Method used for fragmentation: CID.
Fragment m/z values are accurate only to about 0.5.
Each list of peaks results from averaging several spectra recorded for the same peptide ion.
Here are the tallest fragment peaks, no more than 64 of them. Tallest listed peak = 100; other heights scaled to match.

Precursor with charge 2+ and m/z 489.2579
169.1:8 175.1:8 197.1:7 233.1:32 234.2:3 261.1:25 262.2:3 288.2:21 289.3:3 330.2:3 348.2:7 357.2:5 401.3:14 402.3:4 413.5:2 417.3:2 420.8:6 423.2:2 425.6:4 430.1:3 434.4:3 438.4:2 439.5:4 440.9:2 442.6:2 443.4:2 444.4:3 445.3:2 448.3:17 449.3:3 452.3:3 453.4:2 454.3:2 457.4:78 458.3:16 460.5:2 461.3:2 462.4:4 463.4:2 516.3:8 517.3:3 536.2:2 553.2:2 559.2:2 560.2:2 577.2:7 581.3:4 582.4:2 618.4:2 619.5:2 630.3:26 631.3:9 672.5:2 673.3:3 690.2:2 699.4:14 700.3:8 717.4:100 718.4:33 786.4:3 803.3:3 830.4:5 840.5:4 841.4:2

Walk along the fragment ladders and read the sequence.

A neutral mass of 976.501 Da follows from the precursor at m/z 489.2579 with charge 2+.

y series, read from the C-terminus, beginning at water plus a proton (19.018):
y1 175.1: +156.1 = R
y2 288.2: +113.1 = L/I
y3 401.3: +113.1 = L/I
y4 516.3: +115.0 = D
y5 630.3: +114.0 = N
y6 717.4: +87.1 = S
y7 830.4: +113.0 = L/I
Taking the last y ion from MH+ leaves 147.1 = perhaps F, or M(+15.99)

b ladder (N-terminus first), start = proton (1.007):
b2 261.1: +260.1 = tentatively E + M, or F + L/I, or L/I + M(+15.99), or P + Y, order unknown
b3 348.2: +87.1 = S
b5 577.2: +229.0 = tentatively D + N, or K/Q + T, order unknown
b6 690.2: +113.0 = L/I
b7 803.3: +113.1 = L/I
MH+ less water exceeds the last b ion by 156.2, corresponding to R

Partial sequence: {147.1}LSNDLLR. Each L may be isoleucine.

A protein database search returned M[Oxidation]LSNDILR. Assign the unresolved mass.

147.1 Da is M[Oxidation], whose residues add up to 147.035.
The peptide's calculated mass is 976.501 Da.

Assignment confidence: almost certain, 99%
Ions assigned:
717.4  y6
718.4  y6 M+1
233.1  a2
630.3  y5
261.1  b2
288.2  y2
699.4  y6-H2O
401.3  y3
631.3  y5 M+1
175.1  y1
516.3  y4
577.2  b5
348.2  b3
830.4  y7
402.3  y3 M+1
330.2  b3-H2O
786.4  b7-NH3
673.3  b6-NH3
803.3  b7
517.3  y4 M+1
690.2  b6
560.2  b5-NH3
559.2  b5-H2O